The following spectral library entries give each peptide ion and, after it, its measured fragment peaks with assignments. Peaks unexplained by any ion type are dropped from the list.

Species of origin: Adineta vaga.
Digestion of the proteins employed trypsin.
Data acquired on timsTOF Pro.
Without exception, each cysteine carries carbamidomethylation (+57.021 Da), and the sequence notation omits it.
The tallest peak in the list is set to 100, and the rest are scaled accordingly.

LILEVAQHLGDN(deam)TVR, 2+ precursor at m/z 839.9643
375.234	54	y3
469.300	65	b4
490.266	17	y4
556.280	9	y10++
568.377	24	b5
605.289	15	y5
605.815	34	y11++
639.408	27	b6
661.337	14	y12-H2O++
662.312	91	y6
670.337	37	y12++
726.877	64	y13++
767.472	14	b7
774.410	14	y14-H2O++
775.397	66	y7
830.951	29	precursor-H2O++
904.521	10	b8
912.457	100	y8
1017.605	20	b9
1023.489	33	y9-NH3
1040.502	26	y9
1111.549	53	y10
1189.656	15	b11
1304.700	10	b12
Probability correct: 99%